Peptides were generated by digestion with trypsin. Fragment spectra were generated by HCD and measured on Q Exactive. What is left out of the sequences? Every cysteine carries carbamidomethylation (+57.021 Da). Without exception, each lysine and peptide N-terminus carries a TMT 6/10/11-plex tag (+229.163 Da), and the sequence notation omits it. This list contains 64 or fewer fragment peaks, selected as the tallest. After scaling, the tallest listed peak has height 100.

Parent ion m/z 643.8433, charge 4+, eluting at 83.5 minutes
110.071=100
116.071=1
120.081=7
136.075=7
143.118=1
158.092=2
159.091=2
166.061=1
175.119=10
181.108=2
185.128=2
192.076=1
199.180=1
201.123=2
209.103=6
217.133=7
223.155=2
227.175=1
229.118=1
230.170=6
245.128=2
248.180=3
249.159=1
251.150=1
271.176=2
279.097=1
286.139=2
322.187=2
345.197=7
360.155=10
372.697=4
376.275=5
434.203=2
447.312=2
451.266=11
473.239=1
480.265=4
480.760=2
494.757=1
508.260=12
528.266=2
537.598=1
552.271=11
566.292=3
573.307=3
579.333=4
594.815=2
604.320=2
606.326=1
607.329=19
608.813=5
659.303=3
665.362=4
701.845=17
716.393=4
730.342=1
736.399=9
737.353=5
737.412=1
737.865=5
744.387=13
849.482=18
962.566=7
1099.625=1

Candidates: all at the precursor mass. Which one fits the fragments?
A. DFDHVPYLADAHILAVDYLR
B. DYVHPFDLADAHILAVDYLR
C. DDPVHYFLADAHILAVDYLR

B
b and y ions matched to peaks: 14 for A, 18 for B and 14 for C.

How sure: secure
Assigned peaks: 110.071 [H immonium], 120.081 [F immonium], 136.075 [Y immonium], 158.092 [y1-NH3], 175.119 [y1], 181.108 [internal AH-CO], 185.128 [internal LA], 199.180 [internal IL-CO], 201.123 [internal DL-CO], 209.103 [internal AH], 217.133 [internal PF-CO], 223.155 [internal HI-CO], 227.175 [internal IL], 229.118 [internal DL], 230.170 [tag ion], 245.128 [internal PF], 251.150 [internal HI], 271.176 [y2-NH3], 279.097 [internal DY], 286.139 [internal AVD], 322.187 [internal AHI], 345.197 [b1], 360.155 [internal PFD], 372.697 [b4++], 451.266 [y3], 473.239 [internal PFDL], 480.265 [a2], 494.757 [b6++], 508.260 [b2], 537.598 [b12+++], 552.271 [b7++], 566.292 [y4], 579.333 [a3], 607.329 [b3], 608.813 [b8++], 659.303 [internal PFDLAD], 665.362 [y5], 701.845 [b10++], 716.393 [a4], 736.399 [y6], 744.387 [b4], 849.482 [y7], 962.566 [y8], 1099.625 [y9]